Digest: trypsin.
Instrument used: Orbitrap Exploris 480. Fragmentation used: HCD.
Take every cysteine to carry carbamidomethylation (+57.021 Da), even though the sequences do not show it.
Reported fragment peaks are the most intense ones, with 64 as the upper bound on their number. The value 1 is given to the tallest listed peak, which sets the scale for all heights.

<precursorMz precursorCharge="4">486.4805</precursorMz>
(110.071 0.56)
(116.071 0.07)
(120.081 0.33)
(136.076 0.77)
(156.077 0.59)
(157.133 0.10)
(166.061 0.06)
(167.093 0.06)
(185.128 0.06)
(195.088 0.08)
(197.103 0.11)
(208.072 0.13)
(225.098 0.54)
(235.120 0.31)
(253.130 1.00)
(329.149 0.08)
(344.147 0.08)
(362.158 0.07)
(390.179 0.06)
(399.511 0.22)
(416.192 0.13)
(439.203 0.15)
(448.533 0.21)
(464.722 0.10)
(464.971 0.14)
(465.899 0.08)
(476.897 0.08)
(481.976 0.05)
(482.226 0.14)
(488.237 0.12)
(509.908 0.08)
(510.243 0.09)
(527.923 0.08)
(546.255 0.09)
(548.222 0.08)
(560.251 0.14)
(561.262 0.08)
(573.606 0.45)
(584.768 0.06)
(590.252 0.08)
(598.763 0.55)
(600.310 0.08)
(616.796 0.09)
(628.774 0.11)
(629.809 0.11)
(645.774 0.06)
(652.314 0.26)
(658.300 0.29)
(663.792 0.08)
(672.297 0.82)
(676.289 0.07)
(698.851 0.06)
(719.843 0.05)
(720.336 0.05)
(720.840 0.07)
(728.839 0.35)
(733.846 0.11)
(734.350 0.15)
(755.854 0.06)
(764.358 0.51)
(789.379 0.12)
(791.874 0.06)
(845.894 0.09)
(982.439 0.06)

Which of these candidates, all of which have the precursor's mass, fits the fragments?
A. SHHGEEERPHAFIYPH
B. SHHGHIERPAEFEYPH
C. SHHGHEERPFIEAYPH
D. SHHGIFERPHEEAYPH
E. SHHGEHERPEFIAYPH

E, namely SHHGEHERPEFIAYPH.

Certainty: secure
Peak annotations:
m/z 253.130: y2
m/z 672.297: b11^2
m/z 136.076: Y immonium
m/z 156.077: y1
m/z 110.071: H immonium
m/z 598.763: b10^2
m/z 225.098: b2
m/z 764.358: b13^2
m/z 573.606: y14^3
m/z 728.839: b12^2
m/z 120.081: F immonium
m/z 235.120: y2-H2O
m/z 399.511: b10^3
m/z 448.533: b11^3
m/z 482.226: precursor-NH3^4
m/z 464.971: y15^4 M+1
m/z 416.192: y3
m/z 197.103: a2
m/z 629.809: y10^2
m/z 464.722: y15^4
m/z 157.133: internal IA-CO
m/z 845.894: b14^2
m/z 510.243: b13^3 M+1
m/z 195.088: internal HG
m/z 509.908: b13^3
m/z 465.899: y11^3
m/z 344.147: b3-H2O
m/z 527.923: y13^3
m/z 548.222: b5
m/z 600.310: y5
m/z 590.252: b10-NH3^2
m/z 362.158: b3
m/z 167.093: internal HG-CO
m/z 185.128: internal IA
m/z 481.976: precursor-H2O^4